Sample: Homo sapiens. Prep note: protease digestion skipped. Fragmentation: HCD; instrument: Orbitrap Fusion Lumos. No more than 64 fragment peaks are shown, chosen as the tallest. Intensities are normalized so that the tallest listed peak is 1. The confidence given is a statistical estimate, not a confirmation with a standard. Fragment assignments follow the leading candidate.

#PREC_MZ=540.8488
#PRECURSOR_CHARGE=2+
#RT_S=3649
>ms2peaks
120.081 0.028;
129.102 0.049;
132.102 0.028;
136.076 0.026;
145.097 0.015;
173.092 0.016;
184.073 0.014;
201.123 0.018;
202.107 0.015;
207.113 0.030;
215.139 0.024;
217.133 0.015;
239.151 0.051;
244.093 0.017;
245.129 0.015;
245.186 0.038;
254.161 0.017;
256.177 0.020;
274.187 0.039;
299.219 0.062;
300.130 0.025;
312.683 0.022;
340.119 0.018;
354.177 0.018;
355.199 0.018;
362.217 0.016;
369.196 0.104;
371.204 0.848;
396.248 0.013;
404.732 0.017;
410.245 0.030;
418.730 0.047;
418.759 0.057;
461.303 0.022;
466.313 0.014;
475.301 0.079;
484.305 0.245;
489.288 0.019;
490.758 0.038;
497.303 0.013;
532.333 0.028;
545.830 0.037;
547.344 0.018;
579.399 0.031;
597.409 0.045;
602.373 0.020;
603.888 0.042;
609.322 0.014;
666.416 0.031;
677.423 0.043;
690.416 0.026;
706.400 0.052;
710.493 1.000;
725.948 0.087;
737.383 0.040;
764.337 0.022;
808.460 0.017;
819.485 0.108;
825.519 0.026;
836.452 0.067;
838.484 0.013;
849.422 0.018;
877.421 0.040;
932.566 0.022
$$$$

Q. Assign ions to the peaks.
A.
132.102,y1
245.186,y2
710.493,y6
825.519,y7
256.177,b2
371.204,b3
312.683,b5 2+
362.217,b6 2+
418.759,b7 2+
475.301,b8 2+
239.151,b2-NH3
354.177,b3-NH3
706.400,b6-NH3
819.485,b7-NH3
410.245,b7-NH3 2+
932.566,b8-NH3
532.333,parent-NH3 2+
254.161,int. PR
466.313,int. PRVL
579.399,int. PRVLI

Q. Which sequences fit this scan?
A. VRDPRVLIL
ID confidence: very strong